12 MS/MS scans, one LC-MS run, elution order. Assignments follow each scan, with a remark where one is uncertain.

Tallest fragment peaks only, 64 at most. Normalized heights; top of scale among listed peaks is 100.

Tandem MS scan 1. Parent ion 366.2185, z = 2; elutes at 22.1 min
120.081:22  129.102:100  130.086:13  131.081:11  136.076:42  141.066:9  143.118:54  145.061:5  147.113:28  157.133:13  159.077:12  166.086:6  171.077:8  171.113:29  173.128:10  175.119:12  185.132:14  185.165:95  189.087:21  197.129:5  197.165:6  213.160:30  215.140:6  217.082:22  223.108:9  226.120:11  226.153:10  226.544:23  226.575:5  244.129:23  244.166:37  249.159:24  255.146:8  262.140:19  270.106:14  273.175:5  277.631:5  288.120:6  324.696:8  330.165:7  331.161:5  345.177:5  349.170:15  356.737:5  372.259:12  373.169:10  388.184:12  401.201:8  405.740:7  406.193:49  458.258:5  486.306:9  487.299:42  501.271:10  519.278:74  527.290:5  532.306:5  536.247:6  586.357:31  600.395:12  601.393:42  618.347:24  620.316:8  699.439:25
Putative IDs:
1. IVIGSDK (0.98)
PTMs: none
Calculated monoisotopic mass: 730.4225 Da
Precursor error: -0.1 ppm
Cleavages seen: 6 of 6
Protein match: Sugar-phosphate isomerase, RpiB/LacA/LacB family (Ferpe_1229, H9UCS4)
Species: Fervidobacterium pennivorans
Neutral mass: 730.422 Da
Matched peaks:
120.081:22 [?]  129.102:100 [y1-H2O]  130.086:13 [y1-NH3]  131.081:11 [?]  136.076:42 [?]  141.066:9 [?]  143.118:54 [?]  145.061:5 [?]  147.113:28 [y1]  157.133:13 [?]  159.077:12 [?]  166.086:6 [?]  171.077:8 [?]  171.113:29 [?]  173.128:10 [?]  175.119:12 [?]  185.132:14 [?]  185.165:95 [a2]  189.087:21 [?]  197.129:5 [?]  197.165:6 [?]  213.160:30 [b2]  215.140:6 [?]  217.082:22 [?]  223.108:9 [?]  226.120:11 [?]  226.153:10 [?]  226.544:23 [?]  226.575:5 [?]  244.129:23 [y2-H2O]  244.166:37 [?]  249.159:24 [?]  255.146:8 [?]  262.140:19 [y2]  270.106:14 [?]  273.175:5 [?]  277.631:5 [?]  288.120:6 [?]  324.696:8 [?]  330.165:7 [?]  331.161:5 [y3-H2O]  345.177:5 [?]  349.170:15 [y3]  356.737:5 [?]  372.259:12 [?]  373.169:10 [internal IGSD]  388.184:12 [y4-H2O]  401.201:8 [?]  405.740:7 [?]  406.193:49 [y4]  458.258:5 [?]  486.306:9 [?]  487.299:42 [?]  501.271:10 [y5-H2O]  519.278:74 [y5]  527.290:5 [?]  532.306:5 [?]  536.247:6 [?]  586.357:31 [?]  600.395:12 [?]  601.393:42 [?]  618.347:24 [y6]  620.316:8 [?]  699.439:25 [?]
Probably mixed in: IASELVDKPK, 3+, precursor 367.22. Ions: 244.166 y2, 372.259 y3, 401.201 b4, 586.357 y5, 699.439 y6

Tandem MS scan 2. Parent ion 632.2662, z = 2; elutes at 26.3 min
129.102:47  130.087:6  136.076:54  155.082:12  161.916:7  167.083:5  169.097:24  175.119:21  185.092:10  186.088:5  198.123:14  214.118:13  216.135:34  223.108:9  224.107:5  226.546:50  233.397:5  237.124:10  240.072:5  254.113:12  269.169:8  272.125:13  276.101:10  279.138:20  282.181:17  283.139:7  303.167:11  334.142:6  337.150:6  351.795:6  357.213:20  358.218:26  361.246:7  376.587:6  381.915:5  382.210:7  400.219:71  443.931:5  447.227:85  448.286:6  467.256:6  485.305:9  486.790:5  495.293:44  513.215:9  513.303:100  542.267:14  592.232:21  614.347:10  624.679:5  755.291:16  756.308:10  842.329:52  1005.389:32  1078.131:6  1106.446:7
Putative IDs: unassigned
Neutral mass: 1262.518 Da

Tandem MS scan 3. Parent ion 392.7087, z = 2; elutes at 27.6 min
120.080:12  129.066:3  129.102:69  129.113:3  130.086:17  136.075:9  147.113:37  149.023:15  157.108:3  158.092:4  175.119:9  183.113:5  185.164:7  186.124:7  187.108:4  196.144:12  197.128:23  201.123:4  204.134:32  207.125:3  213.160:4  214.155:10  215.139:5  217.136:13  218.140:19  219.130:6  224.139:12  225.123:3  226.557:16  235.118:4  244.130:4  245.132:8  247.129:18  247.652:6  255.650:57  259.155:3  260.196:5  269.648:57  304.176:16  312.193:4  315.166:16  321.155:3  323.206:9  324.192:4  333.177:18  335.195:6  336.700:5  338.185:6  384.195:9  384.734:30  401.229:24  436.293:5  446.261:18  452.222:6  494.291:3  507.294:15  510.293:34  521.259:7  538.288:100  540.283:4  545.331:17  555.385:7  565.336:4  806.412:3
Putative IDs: unidentified
Neutral mass: 783.403 Da

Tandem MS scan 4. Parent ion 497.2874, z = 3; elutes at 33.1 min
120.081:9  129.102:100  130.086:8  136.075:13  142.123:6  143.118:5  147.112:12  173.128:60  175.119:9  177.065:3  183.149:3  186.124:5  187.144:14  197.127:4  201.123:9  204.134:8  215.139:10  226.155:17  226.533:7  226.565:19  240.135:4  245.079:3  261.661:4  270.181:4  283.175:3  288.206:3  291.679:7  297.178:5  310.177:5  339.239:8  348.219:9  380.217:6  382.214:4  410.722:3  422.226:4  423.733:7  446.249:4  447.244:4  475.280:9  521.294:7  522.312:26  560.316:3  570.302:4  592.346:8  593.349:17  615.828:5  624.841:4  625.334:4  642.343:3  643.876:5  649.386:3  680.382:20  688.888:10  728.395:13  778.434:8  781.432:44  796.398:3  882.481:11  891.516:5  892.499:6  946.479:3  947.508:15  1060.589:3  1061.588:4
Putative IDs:
1. IKEDIIEKVSSTK (0.90)
PTMs: none
Calculated monoisotopic mass: 1488.8399 Da
Precursor error: +0.3 ppm
Cleavages seen: 9 of 12
Protein match: endopeptidase La (Ferpe_1974, H9UES9)
Species: Fervidobacterium pennivorans
Neutral mass: 1488.840 Da
Matched peaks:
120.081:9 [?]  129.102:100 [y1-H2O]  130.086:8 [y1-NH3]  136.075:13 [?]  142.123:6 [?]  143.118:5 [?]  147.112:12 [y1]  173.128:60 [?]  175.119:9 [?]  177.065:3 [?]  183.149:3 [?]  186.124:5 [?]  187.144:14 [?]  197.127:4 [?]  201.123:9 [?]  204.134:8 [?]  215.139:10 [?]  226.155:17 [?]  226.533:7 [?]  226.565:19 [?]  240.135:4 [?]  245.079:3 [?]  261.661:4 [?]  270.181:4 [?]  283.175:3 [?]  288.206:3 [?]  291.679:7 [?]  297.178:5 [?]  310.177:5 [?]  339.239:8 [?]  348.219:9 [?]  380.217:6 [?]  382.214:4 [?]  410.722:3 [?]  422.226:4 [y4]  423.733:7 [?]  446.249:4 [?]  447.244:4 [?]  475.280:9 [?]  521.294:7 [y5]  522.312:26 [?]  560.316:3 [y10 2+]  570.302:4 [?]  592.346:8 [?]  593.349:17 [?]  615.828:5 [y11-H2O 2+]  624.841:4 [y11 2+]  625.334:4 [?]  642.343:3 [?]  643.876:5 [?]  649.386:3 [y6]  680.382:20 [y12-NH3 2+]  688.888:10 [y12 2+]  728.395:13 [?]  778.434:8 [y7]  781.432:44 [?]  796.398:3 [?]  882.481:11 [?]  891.516:5 [y8]  892.499:6 [?]  946.479:3 [?]  947.508:15 [?]  1060.589:3 [?]  1061.588:4 [?]

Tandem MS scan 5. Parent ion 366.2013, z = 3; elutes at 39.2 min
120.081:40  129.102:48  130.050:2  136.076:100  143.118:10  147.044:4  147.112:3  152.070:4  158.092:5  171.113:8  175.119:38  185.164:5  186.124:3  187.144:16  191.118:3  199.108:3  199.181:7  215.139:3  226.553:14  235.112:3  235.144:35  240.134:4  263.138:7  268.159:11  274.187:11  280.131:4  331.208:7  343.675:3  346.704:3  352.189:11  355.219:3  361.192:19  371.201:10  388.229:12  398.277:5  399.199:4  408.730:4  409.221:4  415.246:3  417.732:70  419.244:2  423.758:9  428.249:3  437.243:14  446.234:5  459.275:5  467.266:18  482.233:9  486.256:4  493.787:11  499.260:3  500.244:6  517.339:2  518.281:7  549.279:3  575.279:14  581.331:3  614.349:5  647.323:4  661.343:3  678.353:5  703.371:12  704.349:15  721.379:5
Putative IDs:
1. YVLGEGFRR (0.85)
2. another sequence or form (0.15)
PTMs: none
Calculated monoisotopic mass: 1095.5825 Da
Precursor error: -0.4 ppm
Cleavages seen: 5 of 8
Protein match: DUF2179 domain-containing protein (Ferpe_0217, H9UA25)
Species: Fervidobacterium pennivorans
Neutral mass: 1095.582 Da
Matched peaks:
120.081:40 [imm. F]  129.102:48 [?]  130.050:2 [?]  136.076:100 [imm. Y]  143.118:10 [internal LG-CO]  147.044:4 [?]  147.112:3 [?]  152.070:4 [?]  158.092:5 [y1-NH3]  171.113:8 [internal LG]  175.119:38 [y1]  185.164:5 [?]  186.124:3 [?]  187.144:16 [?]  191.118:3 [?]  199.108:3 [?]  199.181:7 [?]  215.139:3 [?]  226.553:14 [?]  235.112:3 [?]  235.144:35 [a2]  240.134:4 [?]  263.138:7 [b2]  268.159:11 [y4 2+]  274.187:11 [?]  280.131:4 [?]  331.208:7 [?]  343.675:3 [?]  346.704:3 [?]  352.189:11 [y6-H2O 2+]  355.219:3 [?]  361.192:19 [y6 2+]  371.201:10 [?]  388.229:12 [?]  398.277:5 [?]  399.199:4 [?]  408.730:4 [y7-H2O 2+]  409.221:4 [y7-NH3 2+]  415.246:3 [?]  417.732:70 [y7 2+]  419.244:2 [?]  423.758:9 [?]  428.249:3 [?]  437.243:14 [?]  446.234:5 [?]  459.275:5 [?]  467.266:18 [y8 2+]  482.233:9 [?]  486.256:4 [?]  493.787:11 [?]  499.260:3 [?]  500.244:6 [?]  517.339:2 [?]  518.281:7 [y4-NH3]  549.279:3 [?]  575.279:14 [?]  581.331:3 [?]  614.349:5 [?]  647.323:4 [y5-NH3]  661.343:3 [?]  678.353:5 [?]  703.371:12 [?]  704.349:15 [y6-NH3]  721.379:5 [y6]

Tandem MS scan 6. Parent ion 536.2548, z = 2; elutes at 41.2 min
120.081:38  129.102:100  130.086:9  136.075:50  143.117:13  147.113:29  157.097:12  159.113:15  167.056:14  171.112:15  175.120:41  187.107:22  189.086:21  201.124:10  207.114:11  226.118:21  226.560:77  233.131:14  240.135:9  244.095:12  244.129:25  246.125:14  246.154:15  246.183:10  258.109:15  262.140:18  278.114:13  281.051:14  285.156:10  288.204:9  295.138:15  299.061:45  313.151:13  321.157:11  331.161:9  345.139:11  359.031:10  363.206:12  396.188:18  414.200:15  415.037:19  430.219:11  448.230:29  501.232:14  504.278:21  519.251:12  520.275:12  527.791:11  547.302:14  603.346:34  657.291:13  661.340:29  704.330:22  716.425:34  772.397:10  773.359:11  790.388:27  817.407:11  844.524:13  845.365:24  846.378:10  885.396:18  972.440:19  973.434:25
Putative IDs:
1. VSDIYSEMK (0.70)
2. another sequence or form (0.30)
Neutral mass: 1070.495 Da
Matched peaks:
120.081:38 [?]  129.102:100 [y1-H2O]  130.086:9 [y1-NH3]  136.075:50 [imm. Y]  143.117:13 [?]  147.113:29 [y1]  157.097:12 [?]  159.113:15 [a2]  167.056:14 [?]  171.112:15 [?]  175.120:41 [?]  187.107:22 [b2]  189.086:21 [?]  201.124:10 [?]  207.114:11 [?]  226.118:21 [?]  226.560:77 [?]  233.131:14 [?]  240.135:9 [?]  244.095:12 [?]  244.129:25 [?]  246.125:14 [?]  246.154:15 [?]  246.183:10 [?]  258.109:15 [?]  262.140:18 [?]  278.114:13 [?]  281.051:14 [?]  285.156:10 [?]  288.204:9 [?]  295.138:15 [?]  299.061:45 [?]  313.151:13 [?]  321.157:11 [?]  331.161:9 [?]  345.139:11 [?]  359.031:10 [?]  363.206:12 [?]  396.188:18 [?]  414.200:15 [?]  415.037:19 [?]  430.219:11 [?]  448.230:29 [?]  501.232:14 [?]  504.278:21 [?]  519.251:12 [?]  520.275:12 [?]  527.791:11 [?]  547.302:14 [?]  603.346:34 [?]  657.291:13 [y5]  661.340:29 [?]  704.330:22 [?]  716.425:34 [?]  772.397:10 [?]  773.359:11 [?]  790.388:27 [?]  817.407:11 [?]  844.524:13 [?]  845.365:24 [?]  846.378:10 [?]  885.396:18 [y7]  972.440:19 [y8]  973.434:25 [?]

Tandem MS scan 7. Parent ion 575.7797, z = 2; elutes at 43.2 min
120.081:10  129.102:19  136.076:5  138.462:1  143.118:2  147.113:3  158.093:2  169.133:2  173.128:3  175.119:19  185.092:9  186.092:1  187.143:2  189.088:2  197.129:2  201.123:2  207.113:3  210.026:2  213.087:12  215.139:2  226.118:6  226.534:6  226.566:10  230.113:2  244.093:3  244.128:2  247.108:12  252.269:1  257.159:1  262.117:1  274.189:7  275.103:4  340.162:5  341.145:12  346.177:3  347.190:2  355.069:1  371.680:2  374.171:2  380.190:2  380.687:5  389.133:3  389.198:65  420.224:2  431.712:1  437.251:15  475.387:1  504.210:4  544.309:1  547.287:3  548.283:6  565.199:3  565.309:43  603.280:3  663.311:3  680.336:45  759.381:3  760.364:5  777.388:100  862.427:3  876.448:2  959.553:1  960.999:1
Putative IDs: unassigned
Neutral mass: 1149.545 Da

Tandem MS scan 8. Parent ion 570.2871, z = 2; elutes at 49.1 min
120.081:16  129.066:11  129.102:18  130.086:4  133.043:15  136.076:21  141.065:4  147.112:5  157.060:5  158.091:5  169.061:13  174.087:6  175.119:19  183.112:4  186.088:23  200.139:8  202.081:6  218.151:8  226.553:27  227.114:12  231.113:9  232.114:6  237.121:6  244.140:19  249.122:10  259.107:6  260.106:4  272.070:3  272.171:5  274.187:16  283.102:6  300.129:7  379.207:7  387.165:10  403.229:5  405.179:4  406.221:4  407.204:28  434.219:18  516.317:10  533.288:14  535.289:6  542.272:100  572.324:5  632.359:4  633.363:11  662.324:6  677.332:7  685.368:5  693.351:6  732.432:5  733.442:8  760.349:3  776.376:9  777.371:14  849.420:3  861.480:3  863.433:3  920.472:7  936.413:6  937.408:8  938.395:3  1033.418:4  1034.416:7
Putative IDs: unknown
Neutral mass: 1138.560 Da

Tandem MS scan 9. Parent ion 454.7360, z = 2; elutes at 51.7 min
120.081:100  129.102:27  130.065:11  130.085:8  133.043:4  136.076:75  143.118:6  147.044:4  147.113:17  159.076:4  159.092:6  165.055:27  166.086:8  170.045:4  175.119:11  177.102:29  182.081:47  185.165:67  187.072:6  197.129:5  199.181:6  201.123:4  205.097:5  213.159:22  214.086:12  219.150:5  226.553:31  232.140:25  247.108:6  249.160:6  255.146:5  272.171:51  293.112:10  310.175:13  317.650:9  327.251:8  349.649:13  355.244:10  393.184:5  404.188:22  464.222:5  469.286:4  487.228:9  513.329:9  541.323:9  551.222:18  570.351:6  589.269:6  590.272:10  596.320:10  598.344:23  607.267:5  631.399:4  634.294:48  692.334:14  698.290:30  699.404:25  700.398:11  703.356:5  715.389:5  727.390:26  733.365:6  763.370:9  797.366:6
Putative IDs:
1. RVVWGEY (0.65)
2. another sequence or form (0.35)
Neutral mass: 907.457 Da
Matched peaks:
120.081:100 [?]  129.102:27 [?]  130.065:11 [?]  130.085:8 [?]  133.043:4 [?]  136.076:75 [imm. Y]  143.118:6 [?]  147.044:4 [?]  147.113:17 [?]  159.076:4 [?]  159.092:6 [imm. W]  165.055:27 [?]  166.086:8 [?]  170.045:4 [?]  175.119:11 [?]  177.102:29 [?]  182.081:47 [y1]  185.165:67 [?]  187.072:6 [?]  197.129:5 [?]  199.181:6 [?]  201.123:4 [?]  205.097:5 [?]  213.159:22 [?]  214.086:12 [?]  219.150:5 [?]  226.553:31 [?]  232.140:25 [?]  247.108:6 [?]  249.160:6 [?]  255.146:5 [?]  272.171:51 [?]  293.112:10 [y2-H2O]  310.175:13 [?]  317.650:9 [?]  327.251:8 [a3]  349.649:13 [?]  355.244:10 [b3]  393.184:5 [?]  404.188:22 [?]  464.222:5 [?]  469.286:4 [?]  487.228:9 [?]  513.329:9 [a4]  541.323:9 [b4]  551.222:18 [?]  570.351:6 [a5]  589.269:6 [?]  590.272:10 [?]  596.320:10 [?]  598.344:23 [b5]  607.267:5 [?]  631.399:4 [?]  634.294:48 [?]  692.334:14 [?]  698.290:30 [?]  699.404:25 [?]  700.398:11 [?]  703.356:5 [?]  715.389:5 [?]  727.390:26 [b6]  733.365:6 [?]  763.370:9 [?]  797.366:6 [?]

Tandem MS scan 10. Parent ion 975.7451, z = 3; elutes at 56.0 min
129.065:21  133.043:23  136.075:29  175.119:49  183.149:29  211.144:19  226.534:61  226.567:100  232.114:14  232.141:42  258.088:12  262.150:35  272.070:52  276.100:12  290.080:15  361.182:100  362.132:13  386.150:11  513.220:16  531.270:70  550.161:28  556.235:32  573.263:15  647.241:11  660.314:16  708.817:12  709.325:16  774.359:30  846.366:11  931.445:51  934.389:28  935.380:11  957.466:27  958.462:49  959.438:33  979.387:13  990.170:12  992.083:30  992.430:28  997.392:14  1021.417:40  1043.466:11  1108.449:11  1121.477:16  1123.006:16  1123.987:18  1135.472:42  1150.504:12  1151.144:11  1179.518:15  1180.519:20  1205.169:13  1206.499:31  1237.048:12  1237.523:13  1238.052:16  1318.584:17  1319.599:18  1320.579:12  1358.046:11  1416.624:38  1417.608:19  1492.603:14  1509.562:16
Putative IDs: unknown
Neutral mass: 2924.213 Da

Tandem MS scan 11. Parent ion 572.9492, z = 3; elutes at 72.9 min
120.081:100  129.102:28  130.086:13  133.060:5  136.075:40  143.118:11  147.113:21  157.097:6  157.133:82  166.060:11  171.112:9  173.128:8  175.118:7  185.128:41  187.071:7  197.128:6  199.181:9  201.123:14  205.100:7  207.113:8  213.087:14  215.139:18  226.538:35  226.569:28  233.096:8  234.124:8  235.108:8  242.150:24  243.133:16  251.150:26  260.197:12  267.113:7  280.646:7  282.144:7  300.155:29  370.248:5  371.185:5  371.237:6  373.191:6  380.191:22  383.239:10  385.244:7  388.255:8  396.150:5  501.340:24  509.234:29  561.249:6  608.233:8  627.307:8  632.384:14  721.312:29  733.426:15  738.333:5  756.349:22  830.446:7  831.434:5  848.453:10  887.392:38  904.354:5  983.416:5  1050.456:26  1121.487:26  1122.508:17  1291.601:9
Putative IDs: unknown
Neutral mass: 1715.826 Da
Seems to contain ions of: IHEEPDFDTMLQLK, 3+, precursor 572.62. Ions: 147.113 y1, 251.150 b2, 260.197 y2, 380.191 b3, 388.255 y3, 501.340 y4, 509.234 b4, 632.384 y5, 721.312 b6, 733.426 y6, 848.453 y7, 983.416 b8

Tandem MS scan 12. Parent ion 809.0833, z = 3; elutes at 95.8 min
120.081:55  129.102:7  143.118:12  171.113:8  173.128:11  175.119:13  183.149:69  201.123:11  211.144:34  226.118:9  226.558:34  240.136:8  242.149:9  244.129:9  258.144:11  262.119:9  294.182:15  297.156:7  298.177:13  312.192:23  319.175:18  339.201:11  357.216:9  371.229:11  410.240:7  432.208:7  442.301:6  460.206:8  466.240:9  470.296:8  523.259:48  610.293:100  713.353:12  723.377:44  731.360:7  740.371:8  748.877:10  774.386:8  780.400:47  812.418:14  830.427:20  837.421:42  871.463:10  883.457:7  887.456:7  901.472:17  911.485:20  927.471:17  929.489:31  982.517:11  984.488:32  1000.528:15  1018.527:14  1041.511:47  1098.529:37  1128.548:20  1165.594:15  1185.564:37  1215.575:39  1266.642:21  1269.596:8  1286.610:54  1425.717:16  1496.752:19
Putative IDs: no confident match
Neutral mass: 2424.228 Da

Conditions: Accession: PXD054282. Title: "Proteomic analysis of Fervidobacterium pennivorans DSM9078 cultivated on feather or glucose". Biological source: Fervidobacterium pennivorans DSM 9078. Sample details: strain: DSM 9078; genome: CP003260. Digested with trypsin. Instrument | Orbitrap Exploris 480.